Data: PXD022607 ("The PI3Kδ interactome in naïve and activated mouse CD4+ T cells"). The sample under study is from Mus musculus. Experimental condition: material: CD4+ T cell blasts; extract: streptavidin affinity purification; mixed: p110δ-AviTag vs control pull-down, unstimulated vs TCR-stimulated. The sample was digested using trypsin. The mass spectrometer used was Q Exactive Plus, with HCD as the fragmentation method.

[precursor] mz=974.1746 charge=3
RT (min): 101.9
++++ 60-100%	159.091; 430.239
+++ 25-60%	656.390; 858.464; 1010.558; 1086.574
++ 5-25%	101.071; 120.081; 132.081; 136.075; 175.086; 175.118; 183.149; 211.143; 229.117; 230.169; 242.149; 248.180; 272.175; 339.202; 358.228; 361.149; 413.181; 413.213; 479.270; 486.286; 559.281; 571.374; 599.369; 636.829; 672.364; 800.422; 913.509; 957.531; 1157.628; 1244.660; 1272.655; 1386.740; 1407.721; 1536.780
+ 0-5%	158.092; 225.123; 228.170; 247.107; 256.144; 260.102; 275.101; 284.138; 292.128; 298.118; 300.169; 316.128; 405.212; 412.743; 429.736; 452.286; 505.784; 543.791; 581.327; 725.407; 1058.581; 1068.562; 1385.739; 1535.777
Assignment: [TMT6plex]-QQLGW[Oxidation]VEWLQYSFPLQLEPSAR
Estimated probability: 0.90
Alternatives: none close
Elemental formula: C134[13C]4H203N32[15N]O37 | Share of listed intensity explained: 89% | Bonds covered: 19 of 21 | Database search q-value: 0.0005 | Neutral mass: 2919.502 Da | Residues the ladder does not order: P19-A21
Identified fragments: 101.071 is Q immonium | 120.081 is F immonium | 136.075 is Y immonium | 158.092 is y1-NH3 | 159.091 is W immonium | 175.118 is y1 | 183.149 is int PL-CO | 211.143 is int PL | 229.117 is int VE | 230.169 is tag ion | 242.149 is int QL | 260.102 is int GW[Oxidation] | 272.175 is int WL-CO | 292.128 is int QY | 298.118 is int EW-H2O | 300.169 is int WL | 316.128 is int EW | 339.202 is int PLQ | 358.228 is b1 | 405.212 is int LQY | 413.213 is y4-NH3 | 430.239 is y4 | 452.286 is int PLQL | 486.286 is b2 | 505.784 is y9 2+ | 559.281 is y5 | 571.374 is a3 | 581.327 is int PLQLE | 599.369 is b3 | 656.390 is b4 | 672.364 is y6 | 800.422 is y7 | 858.464 is b5 | 913.509 is y8 | 957.531 is b6 | 1010.558 is y9 | 1058.581 is a7 | 1068.562 is b7-H2O | 1086.574 is b7 | 1157.628 is y10 | 1244.660 is y11 | 1272.655 is b8 | 1385.739 is b9 | 1386.740 is b9 isotope | 1407.721 is y12 | 1535.777 is y13 | 1536.780 is y13 isotope